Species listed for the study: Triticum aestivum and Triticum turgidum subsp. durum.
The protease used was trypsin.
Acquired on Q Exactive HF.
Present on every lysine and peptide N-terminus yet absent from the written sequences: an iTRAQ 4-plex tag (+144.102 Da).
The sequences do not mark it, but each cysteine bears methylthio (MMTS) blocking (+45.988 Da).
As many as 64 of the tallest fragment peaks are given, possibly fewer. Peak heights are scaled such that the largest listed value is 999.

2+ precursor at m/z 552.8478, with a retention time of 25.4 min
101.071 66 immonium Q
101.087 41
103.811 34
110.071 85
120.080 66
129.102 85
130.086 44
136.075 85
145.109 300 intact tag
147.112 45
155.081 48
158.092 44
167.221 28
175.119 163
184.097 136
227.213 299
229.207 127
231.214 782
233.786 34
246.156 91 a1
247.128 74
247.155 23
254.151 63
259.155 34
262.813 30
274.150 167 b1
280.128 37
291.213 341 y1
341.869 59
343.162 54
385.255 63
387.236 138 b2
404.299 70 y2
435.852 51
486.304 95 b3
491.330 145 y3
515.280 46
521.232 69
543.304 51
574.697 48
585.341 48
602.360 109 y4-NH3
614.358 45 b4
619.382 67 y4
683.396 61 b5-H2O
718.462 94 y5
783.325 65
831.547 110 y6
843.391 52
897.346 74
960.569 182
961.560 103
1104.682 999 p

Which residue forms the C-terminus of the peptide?
K, that is, lysine.

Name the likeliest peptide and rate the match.
ELVQSLK (probable, 95%)

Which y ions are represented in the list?
y1, y2, y3, y4, y5 and y6.

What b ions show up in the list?
b1, b2, b3 and b4.

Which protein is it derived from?
Ureidoglycolate hydrolase (TRITD_5Bv1G028220, A0A9R1AH25, Triticum turgidum), residues 229 to 235; the same sequence is also encoded elsewhere (other genes: 2).